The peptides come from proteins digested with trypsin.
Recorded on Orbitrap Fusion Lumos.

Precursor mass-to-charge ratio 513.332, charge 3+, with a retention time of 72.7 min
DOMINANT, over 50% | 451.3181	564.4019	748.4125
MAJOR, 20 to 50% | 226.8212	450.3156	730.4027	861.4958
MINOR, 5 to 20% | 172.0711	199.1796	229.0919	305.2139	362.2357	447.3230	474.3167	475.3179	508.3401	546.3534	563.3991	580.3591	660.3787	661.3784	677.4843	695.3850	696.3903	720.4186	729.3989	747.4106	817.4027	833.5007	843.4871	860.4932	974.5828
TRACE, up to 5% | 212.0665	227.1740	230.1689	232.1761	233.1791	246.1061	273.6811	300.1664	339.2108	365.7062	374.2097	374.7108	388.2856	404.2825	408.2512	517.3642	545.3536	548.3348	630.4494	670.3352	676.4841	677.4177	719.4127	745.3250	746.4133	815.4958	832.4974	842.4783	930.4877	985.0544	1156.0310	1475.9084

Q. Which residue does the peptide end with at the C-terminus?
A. K = lysine.

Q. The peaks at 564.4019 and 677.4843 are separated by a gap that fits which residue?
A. gap=113.0824; residue=leucine or isoleucine (L/I); residue mass=113.0841

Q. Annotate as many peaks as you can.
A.
mz,ion
199.1796,internal IL-CO
227.1740,internal IL
305.2139,intact tag
362.2357,b1
447.3230,a2
451.3181,y1
475.3179,b2
546.3534,b3
564.4019,y2
580.3591,y8-NH3(2+)
661.3784,b4
677.4843,y3
720.4186,a5
730.4027,b5-H2O
748.4125,b5
833.5007,a6
843.4871,b6-H2O
861.4958,b6
974.5828,b7

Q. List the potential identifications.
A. (tmtpro)-GIAN(deam)SILIK(tmtpro) (prob. 99%)

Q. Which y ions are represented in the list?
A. y1, y2 and y3.

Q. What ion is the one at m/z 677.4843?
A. m/z 677.4843 is identified as y3, representing the last 3 residues (LIK), charge 1+.

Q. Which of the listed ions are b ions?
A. b1, b2, b3, b4, b5, b6 and b7.

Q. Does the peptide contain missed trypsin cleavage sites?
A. None.